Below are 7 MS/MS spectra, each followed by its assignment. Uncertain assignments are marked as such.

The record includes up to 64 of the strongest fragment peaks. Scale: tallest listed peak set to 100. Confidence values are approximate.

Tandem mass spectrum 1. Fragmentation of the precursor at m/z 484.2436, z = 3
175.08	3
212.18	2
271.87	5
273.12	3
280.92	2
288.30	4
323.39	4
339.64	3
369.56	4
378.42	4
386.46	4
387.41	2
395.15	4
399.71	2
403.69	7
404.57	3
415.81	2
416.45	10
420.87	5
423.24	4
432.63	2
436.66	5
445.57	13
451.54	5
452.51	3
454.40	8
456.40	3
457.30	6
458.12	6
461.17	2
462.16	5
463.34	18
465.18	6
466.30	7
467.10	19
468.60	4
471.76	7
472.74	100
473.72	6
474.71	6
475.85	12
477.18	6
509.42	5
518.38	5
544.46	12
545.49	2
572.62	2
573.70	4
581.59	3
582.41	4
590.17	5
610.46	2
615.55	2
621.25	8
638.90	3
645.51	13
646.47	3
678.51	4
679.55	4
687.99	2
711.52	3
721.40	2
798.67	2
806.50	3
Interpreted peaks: y2 (288.30) | y3 (416.45) | y4 (544.46) | y5 (645.51) | b5 (678.51) | b6 (806.50) | b7(2+) (454.40) | b7-H2O(2+) (445.57) | y4 isotope (545.49) | y5 isotope (646.47)
Best candidate: (cam)-SKM(ox)EEQTQQIR
How sure: fair, 65%
Other contenders: anything else - speculative, 35%

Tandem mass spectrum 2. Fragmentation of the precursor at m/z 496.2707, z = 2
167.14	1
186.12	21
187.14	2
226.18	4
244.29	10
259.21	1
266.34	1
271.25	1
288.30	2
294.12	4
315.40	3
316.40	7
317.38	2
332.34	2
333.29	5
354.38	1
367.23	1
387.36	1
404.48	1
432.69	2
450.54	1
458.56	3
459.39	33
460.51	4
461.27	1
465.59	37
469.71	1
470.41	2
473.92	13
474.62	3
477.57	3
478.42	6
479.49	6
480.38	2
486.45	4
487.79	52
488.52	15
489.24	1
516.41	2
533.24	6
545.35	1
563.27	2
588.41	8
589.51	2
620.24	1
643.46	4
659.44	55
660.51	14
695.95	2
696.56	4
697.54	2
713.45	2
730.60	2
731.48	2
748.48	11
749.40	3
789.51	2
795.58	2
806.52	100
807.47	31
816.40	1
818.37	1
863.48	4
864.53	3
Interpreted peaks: y2 (244.29) | y4 (459.39) | y5 (588.41) | y6 (659.44) | y7 (806.52) | b1 (186.12) | b2 (333.29) | b4 (533.24) | b6 (748.48) | y2-H2O (226.18) | b2-H2O (315.40) | b2-NH3 (316.40) | b6-NH3 (731.48) | y4 isotope (460.51) | y5 isotope (589.51) | y6 isotope (660.51) | b6 isotope (749.40) | y7 isotope (807.47)
Best candidate: (cam)-KFAESQPK
How sure: fair, 65%
Other contenders: K(cam)FAESQPK - speculative, 5%; anything else - speculative, 30%
The fragments leave the site open.

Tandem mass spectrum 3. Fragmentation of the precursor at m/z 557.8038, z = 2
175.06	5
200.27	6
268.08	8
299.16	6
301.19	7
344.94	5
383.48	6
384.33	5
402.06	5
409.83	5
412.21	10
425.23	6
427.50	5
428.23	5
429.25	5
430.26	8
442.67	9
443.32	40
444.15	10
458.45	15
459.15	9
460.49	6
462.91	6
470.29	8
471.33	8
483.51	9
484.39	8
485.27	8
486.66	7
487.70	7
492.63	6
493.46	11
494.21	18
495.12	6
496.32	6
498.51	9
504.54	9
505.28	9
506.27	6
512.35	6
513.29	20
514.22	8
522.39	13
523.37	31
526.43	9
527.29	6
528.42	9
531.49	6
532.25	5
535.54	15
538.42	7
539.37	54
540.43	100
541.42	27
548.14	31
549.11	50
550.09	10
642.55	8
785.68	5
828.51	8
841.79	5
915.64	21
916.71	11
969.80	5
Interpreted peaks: y4 (443.32) | y6 (642.55) | y8 (828.51) | y9 (915.64) | y9(2+) (458.45) | y4-H2O (425.23) | precursor-H2O(2+) (549.11) | y4 isotope (444.15) | y9 isotope (916.71)
Best candidate: (cam)-AASGEAKPQAK
How sure: speculative, 25%
Other contenders: anything else - fair, 75%

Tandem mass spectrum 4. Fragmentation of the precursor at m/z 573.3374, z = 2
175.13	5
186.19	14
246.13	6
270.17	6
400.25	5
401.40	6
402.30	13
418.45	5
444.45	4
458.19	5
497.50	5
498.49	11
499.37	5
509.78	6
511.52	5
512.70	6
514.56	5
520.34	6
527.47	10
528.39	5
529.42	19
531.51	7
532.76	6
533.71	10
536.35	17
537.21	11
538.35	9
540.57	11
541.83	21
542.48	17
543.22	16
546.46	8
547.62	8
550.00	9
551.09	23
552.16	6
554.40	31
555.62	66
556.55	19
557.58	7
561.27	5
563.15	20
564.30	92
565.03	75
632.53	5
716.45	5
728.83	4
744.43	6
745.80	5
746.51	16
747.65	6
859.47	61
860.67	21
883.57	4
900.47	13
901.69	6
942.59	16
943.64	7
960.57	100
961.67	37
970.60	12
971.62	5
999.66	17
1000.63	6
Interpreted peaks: y2 (246.13) | y4 (402.30) | y6 (632.53) | y7 (746.51) | y8 (859.47) | y9 (960.57) | b1 (186.19) | b3 (400.25) | b6 (744.43) | b8 (900.47) | b9 (999.66) | y9-H2O (942.59) | b2-NH3 (270.17) | b8-NH3 (883.57) | a6 (716.45) | precursor-H2O(2+) (564.30) | y7 isotope (747.65) | y9-H2O isotope (943.64) | y9 isotope (961.67) | b9 isotope (1000.63)
Best candidate: (cam)-KTLNTEGVVK
How sure: good, 85%
Other contenders: K(cam)TLNTEGVVK - speculative, 5%
The fragments leave the site open.

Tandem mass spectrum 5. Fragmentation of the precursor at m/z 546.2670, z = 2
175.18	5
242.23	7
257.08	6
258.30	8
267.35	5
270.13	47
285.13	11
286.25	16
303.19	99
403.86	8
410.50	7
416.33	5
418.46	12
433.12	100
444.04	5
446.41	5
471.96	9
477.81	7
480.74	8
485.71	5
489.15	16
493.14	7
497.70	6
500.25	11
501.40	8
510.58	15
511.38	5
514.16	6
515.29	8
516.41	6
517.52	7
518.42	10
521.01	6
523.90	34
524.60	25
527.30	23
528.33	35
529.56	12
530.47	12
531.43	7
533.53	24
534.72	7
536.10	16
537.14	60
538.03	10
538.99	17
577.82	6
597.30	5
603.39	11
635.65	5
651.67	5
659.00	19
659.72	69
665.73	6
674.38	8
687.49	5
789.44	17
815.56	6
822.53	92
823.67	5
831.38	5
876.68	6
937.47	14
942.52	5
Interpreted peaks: y1 (175.18) | y2 (303.19) | y3 (418.46) | y4 (489.15) | y6 (659.72) | y7 (822.53) | y8 (937.47) | b2 (270.13) | b3 (433.12) | b5 (603.39) | b6 (674.38) | b7 (789.44) | y2-H2O (285.13) | y2-NH3 (286.25) | b4-H2O (528.33) | a2 (242.23) | precursor-H2O(2+) (537.14) | y7 isotope (823.67)
Best candidate: (cam)-PDYLGADQR
How sure: fair, 70%
Other contenders: anything else - speculative, 30%

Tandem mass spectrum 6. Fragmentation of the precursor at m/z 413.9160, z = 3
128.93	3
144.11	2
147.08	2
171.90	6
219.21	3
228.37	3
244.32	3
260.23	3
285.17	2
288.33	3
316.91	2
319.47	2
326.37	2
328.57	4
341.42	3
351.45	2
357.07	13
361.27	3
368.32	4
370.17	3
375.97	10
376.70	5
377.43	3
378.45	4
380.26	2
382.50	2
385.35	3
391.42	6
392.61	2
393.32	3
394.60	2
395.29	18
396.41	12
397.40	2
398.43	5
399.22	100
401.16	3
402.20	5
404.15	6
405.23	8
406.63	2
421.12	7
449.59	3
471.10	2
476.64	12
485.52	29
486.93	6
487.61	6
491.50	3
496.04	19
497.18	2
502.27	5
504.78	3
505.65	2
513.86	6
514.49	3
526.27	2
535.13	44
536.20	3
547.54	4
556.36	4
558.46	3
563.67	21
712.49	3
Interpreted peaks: no ion series assigned
Best candidate: unknown

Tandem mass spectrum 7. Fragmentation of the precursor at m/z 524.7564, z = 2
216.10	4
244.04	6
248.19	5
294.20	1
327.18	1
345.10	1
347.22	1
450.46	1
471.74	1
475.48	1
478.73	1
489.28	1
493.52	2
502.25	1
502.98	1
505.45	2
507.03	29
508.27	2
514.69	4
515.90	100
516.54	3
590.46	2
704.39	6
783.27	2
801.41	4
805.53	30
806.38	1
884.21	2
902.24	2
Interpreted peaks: y2 (248.19) | y6 (704.39) | y7 (805.53) | b2 (244.04) | b7 (801.41) | b7-H2O (783.27) | b8-H2O (884.21) | a2 (216.10) | precursor-H2O(2+) (515.90) | y7 isotope (806.38)
Best candidate: (cam)-DATNDQVTK
How sure: tentative, 60%
Other contenders: D(cam)ATNDQVTK - speculative, 10%; anything else - speculative, 30%
The fragments leave the site open.

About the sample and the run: Sample source (organism): Mus musculus. Protease: trypsin. Data were collected on LTQ Orbitrap. The fragment scans are low resolution (about ±0.5 m/z).